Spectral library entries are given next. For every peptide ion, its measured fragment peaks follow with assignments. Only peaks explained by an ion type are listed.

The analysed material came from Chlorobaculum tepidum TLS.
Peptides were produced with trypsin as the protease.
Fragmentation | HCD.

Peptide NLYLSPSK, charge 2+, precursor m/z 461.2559
	200.139, 100 a2
	216.134, 9 y2-H2O
	228.134, 14 b2
	234.145, 23 y2
	313.187, 9 y3-H2O
	331.197, 66 y3
	391.197, 11 b3
	400.219, 8 y4-H2O
	418.229, 41 y4
	513.303, 3 y5-H2O
	531.314, 24 y5
	676.367, 5 y6-H2O
	694.377, 51 y6
Match probability: 0.99